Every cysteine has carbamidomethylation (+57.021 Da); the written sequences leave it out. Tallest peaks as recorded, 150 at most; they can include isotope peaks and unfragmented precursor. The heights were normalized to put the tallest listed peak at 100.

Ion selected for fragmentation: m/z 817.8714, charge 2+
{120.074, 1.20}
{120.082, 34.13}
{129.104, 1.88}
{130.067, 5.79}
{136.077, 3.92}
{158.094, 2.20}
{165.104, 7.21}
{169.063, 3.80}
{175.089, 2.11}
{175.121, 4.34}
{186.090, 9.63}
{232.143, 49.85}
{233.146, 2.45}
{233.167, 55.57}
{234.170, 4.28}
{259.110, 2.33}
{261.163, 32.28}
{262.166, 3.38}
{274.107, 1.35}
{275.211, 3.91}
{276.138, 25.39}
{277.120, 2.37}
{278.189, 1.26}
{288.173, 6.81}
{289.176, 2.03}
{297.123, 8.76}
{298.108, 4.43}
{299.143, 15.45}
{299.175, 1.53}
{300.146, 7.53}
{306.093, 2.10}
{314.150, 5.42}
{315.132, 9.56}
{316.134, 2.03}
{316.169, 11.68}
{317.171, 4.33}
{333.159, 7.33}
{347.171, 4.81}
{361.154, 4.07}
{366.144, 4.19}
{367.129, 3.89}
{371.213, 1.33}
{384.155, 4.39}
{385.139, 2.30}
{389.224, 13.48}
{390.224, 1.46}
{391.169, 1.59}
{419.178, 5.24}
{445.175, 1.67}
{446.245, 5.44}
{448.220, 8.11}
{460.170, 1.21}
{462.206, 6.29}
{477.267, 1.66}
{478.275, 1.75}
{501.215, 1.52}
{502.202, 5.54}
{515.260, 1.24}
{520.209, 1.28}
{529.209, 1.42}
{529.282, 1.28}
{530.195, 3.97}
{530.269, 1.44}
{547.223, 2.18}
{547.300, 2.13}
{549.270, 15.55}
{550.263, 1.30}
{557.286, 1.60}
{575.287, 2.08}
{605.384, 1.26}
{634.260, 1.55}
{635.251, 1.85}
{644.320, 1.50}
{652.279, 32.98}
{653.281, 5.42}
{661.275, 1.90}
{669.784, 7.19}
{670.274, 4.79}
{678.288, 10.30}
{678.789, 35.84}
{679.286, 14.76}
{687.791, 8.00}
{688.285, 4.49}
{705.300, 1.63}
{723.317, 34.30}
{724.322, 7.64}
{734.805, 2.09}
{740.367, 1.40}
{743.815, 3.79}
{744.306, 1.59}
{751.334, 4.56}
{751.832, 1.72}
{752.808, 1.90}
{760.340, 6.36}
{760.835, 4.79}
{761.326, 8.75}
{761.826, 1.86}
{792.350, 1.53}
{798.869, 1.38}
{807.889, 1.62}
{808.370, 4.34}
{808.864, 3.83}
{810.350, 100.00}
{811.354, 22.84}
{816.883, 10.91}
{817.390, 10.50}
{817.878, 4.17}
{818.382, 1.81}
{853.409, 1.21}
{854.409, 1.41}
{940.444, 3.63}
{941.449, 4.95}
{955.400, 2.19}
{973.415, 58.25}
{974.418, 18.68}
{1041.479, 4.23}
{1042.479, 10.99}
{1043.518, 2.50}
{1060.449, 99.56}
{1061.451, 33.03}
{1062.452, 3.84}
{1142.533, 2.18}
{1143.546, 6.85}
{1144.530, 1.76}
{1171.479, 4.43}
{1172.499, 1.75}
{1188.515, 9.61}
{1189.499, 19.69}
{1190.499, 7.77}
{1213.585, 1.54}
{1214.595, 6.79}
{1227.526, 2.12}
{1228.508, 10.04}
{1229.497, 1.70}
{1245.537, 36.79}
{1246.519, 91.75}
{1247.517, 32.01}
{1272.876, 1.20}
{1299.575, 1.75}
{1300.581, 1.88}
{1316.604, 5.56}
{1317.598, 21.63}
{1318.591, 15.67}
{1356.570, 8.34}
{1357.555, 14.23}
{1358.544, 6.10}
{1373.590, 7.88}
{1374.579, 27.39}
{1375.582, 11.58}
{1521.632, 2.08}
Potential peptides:
1) FLGKEYSTCTSEGR 0.75
2) FLGKESYTCTSEGR 0.10
Peaks accounted for (top candidate):
120.08  immonium F
136.08  immonium Y
158.09  y1-NH3
175.12  y1
232.14  y2
233.15  y2 iso1
233.17  a2
234.17  a2 iso1
261.16  b2
262.17  b2 iso1
274.11  internal SEG
448.22  y4
549.27  y5
810.35  y7
811.35  y7 iso1
1060.45  y9
1061.45  y9 iso1
1062.45  y9 iso2
1171.48  y10-H2O
1189.50  y10
1190.50  y10 iso1
1299.58  y11-H2O
1300.58  y11-H2O iso1
1317.60  y11
1318.59  y11 iso1

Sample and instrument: Source organism: Homo sapiens. Fragmentation used: HCD.